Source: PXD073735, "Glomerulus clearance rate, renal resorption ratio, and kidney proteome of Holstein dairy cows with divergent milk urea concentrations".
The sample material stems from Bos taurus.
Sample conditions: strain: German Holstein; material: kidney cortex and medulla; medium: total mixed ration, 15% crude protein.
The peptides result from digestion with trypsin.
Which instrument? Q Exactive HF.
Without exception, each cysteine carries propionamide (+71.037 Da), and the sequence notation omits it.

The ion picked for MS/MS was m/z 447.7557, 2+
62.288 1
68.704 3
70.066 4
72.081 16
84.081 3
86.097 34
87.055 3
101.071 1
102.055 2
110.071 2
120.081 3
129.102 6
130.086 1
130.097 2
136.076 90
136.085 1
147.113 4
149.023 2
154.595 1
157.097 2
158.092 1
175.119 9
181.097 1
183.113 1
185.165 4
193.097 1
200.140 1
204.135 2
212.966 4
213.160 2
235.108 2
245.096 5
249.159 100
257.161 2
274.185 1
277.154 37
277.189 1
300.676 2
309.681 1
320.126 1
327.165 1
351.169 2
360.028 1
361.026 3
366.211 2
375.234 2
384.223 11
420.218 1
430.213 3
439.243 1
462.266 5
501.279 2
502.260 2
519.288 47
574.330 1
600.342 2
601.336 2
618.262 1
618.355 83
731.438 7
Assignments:
- 72.081: immonium V
- 86.097: immonium L/I
- 129.102: int VG-CO
- 136.076: immonium Y
- 157.097: int VG
- 158.092: y(1)-NH3+
- 175.119: y(1)+
- 185.165: int LV-CO
- 213.160: int LV
- 249.159: a(2)+
- 257.161: y(2)-NH3+
- 274.185: y(2)+
- 277.154: b(2)+
- 300.676: y(6)-H2O++
- 309.681: y(6)++
- 375.234: y(3)+
- 439.243: parent-NH3++
- 462.266: y(4)+
- 501.279: y(5)-H2O+
- 502.260: b(5)-H2O+
- 519.288: y(5)+
- 600.342: y(6)-H2O+
- 601.336: y(6)-NH3+
- 618.355: y(6)+
- 731.438: y(7)+
Possible identities:
* YLVGSTVR: 99%
Formula: C40H67N11O12 | Theoretical neutral mass: 893.4971 Da | Mass error: -0.2 ppm | Matched intensity: 85% | Backbone bonds with an ion: 7 of 7